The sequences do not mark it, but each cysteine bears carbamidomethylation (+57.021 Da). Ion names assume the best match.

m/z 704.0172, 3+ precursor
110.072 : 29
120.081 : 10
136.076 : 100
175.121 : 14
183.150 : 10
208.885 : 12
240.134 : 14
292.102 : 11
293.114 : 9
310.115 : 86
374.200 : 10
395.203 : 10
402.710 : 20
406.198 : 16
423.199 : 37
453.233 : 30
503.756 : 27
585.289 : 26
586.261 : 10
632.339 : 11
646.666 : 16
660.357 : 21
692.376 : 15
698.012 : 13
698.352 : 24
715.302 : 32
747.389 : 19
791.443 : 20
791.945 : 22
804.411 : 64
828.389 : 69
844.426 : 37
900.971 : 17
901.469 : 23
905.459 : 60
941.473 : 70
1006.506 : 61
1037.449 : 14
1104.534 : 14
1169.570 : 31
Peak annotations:
| m/z | ion |
|---|---|
| 175.121 | y1 +R |
| 660.357 | y5 |
| 747.389 | y6 +S |
| 374.200 | y6^2 |
| 804.411 | y7 +G |
| 402.710 | y7^2 |
| 905.459 | y8 +T |
| 453.233 | y8^2 |
| 1006.506 | y9 +T |
| 503.756 | y9^2 |
| 1169.570 | y10 +Y |
| 585.289 | y10^2 |
| 844.426 | y14^2 |
| 900.971 | y15^2 +I |
| 646.666 | y16^3 +H |
| 310.115 | b3 +DGH |
| 423.199 | b4 +I |
| 586.261 | b5 +Y |
| 715.302 | b6 +E |
| 828.389 | b7 +L |
| 941.473 | b8 +L |
| 1104.534 | b9 +Y |
| 292.102 | b3-H2O |
| 395.203 | a4 |
| 698.012 | precursor-H2O^3 |
| 293.114 | internal YE |
| 406.198 | internal IYE |
| 110.072 | immonium H |
| 136.076 | immonium Y |
| 698.352 | precursor-H2O^3 13C |
| 901.469 | y15^2 13C |
Hits:
1. DGHIYELLYTTGSGWNKR (prob. 99%)
Modified residues: none | Elemental formula: C95H140N26O29 | Calculated monoisotopic mass: 2109.0280 Da | Error: +0.9 ppm | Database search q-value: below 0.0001

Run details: Sample: Arabidopsis thaliana. Digested with trypsin. MS instrument: Q Exactive HF | fragmentation: HCD.